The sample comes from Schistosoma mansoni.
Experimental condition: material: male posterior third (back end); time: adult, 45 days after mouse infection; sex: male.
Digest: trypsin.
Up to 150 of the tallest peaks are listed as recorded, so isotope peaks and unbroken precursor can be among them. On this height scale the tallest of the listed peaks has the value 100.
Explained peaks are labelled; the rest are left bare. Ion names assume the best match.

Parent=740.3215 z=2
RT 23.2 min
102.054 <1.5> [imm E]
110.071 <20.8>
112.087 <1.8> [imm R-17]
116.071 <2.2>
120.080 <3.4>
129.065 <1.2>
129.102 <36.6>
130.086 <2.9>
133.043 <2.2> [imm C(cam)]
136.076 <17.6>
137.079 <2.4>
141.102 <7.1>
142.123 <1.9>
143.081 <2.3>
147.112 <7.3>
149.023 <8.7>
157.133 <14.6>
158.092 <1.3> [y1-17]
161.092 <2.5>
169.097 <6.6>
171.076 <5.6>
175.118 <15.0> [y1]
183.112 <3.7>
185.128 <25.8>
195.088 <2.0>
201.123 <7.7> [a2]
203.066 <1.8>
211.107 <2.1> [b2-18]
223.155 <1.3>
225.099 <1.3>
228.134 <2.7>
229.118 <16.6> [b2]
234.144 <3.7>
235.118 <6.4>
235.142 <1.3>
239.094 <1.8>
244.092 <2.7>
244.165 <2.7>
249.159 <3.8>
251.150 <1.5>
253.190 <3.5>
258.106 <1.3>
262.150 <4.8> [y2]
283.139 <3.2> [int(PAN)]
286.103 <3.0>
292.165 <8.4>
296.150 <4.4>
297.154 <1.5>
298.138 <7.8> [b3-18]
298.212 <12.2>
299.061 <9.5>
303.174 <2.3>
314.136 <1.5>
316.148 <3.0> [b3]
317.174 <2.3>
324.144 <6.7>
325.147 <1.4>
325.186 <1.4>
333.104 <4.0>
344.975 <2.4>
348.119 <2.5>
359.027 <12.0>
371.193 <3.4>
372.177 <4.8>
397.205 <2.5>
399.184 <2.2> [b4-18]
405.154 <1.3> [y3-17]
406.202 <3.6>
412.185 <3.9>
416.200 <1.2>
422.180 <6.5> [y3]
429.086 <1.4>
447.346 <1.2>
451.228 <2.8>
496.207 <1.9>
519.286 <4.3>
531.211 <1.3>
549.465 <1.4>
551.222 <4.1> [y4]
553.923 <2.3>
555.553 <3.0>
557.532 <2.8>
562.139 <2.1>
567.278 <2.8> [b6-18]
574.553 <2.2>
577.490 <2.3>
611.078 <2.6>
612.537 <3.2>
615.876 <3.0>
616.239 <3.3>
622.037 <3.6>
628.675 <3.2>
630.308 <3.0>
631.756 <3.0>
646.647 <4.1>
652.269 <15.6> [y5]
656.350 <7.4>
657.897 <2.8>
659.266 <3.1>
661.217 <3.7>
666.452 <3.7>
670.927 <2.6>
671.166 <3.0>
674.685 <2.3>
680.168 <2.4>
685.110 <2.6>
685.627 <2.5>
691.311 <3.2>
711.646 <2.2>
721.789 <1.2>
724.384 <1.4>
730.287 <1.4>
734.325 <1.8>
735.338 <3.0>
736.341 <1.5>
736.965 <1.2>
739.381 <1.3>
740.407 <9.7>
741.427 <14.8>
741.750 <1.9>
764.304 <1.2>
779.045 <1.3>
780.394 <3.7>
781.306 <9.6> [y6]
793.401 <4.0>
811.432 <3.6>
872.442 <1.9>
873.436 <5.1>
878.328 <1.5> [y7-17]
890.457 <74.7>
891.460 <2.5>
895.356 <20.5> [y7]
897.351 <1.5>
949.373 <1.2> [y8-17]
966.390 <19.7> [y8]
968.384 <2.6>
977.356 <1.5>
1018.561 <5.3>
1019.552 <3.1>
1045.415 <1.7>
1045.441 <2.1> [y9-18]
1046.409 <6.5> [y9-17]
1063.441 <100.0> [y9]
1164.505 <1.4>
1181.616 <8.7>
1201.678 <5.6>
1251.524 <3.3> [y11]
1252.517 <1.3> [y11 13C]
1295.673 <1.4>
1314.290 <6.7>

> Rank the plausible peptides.
LDSTPANETEC(cam)SR (99%)